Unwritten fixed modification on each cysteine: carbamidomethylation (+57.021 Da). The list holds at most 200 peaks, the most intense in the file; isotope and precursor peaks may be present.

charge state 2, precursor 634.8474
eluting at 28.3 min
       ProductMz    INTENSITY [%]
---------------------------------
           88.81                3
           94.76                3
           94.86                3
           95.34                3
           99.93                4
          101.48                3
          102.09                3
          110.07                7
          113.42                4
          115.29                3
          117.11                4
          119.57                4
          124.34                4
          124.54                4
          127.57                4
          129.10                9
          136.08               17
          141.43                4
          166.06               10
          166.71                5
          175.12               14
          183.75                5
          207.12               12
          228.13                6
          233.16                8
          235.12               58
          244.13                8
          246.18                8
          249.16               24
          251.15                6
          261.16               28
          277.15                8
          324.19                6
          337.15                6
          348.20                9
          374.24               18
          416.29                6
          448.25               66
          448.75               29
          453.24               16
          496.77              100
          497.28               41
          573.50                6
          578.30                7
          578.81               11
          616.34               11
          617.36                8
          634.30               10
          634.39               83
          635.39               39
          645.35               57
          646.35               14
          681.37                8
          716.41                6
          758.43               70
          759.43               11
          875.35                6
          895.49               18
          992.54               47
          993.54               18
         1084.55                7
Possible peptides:
1. IYPHLGYIHR - 99%
PTMs: none
Monoisotopic mass: 1267.6826 Da
Explained intensity: 63%
Backbone bonds with an ion: 7 of 9
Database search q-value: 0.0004
Observed mass: 1267.680 Da
Labelled peaks:
175.12  y1
645.35  y5
758.43  y6
895.49  y7
448.25  y7^2
992.54  y8
496.77  y8^2
578.30  y9^2
277.15  b2
681.37  b6
249.16  a2
207.12  int. PH-CO
235.12  int. PH
251.15  int. HL
348.20  int. PHL
110.07  imm H
136.08  imm Y
448.75  y7^2 13C
497.28  y8^2 13C
646.35  y5 13C
759.43  y6 13C
993.54  y8 13C

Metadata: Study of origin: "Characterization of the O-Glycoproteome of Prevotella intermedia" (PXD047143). The sample was obtained from Prevotella intermedia ATCC 25611 = DSM 20706. Conditions of this sample: strain: ATCC 25611. Enzyme used for proteolysis: trypsin. Data acquired on Orbitrap Fusion Lumos.